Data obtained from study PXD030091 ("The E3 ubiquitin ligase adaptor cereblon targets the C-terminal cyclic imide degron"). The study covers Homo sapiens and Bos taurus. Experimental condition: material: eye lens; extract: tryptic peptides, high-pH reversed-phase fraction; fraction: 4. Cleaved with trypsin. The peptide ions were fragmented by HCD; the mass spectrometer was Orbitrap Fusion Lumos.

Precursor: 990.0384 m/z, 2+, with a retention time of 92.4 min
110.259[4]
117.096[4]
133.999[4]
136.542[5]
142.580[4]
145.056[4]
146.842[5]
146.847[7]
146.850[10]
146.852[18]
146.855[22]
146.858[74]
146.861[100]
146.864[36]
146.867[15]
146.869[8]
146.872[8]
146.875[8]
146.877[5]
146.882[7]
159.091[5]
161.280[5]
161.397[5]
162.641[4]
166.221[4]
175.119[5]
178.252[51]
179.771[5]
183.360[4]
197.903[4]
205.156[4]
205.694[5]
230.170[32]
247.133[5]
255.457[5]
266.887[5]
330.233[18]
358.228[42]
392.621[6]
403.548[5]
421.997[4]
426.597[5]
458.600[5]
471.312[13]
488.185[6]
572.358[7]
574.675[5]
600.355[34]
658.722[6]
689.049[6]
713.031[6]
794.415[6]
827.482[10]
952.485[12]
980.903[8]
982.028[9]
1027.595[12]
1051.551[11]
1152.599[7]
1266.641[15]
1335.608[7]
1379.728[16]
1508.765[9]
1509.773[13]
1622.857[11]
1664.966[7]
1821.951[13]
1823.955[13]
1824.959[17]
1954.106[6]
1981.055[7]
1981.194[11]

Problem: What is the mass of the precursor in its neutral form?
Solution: 1978.062 Da, the result of (m/z minus 1.00728) times 2.

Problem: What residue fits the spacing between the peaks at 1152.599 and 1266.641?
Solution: Gap: 114.042 | Match: asparagine (N) | Residue mass: 114.043

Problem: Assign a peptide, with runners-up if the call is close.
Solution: [TMT6plex]-QIEINTVSASFGGLASR
Probability correct: 0.99

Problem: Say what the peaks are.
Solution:
b1	358.228
b3	600.355
tag ion	230.170
a1	330.233
y14	1379.728
y13	1266.641
b2	471.312
y15 isotope	1509.773
y10	952.485
b7	1027.595
y11	1051.551
b5	827.482
y15	1508.765
y12	1152.599
a3	572.358
y8	794.415
y1	175.119

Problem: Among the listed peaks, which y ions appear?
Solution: y1, y8, y10, y11, y12, y13, y14 and y15.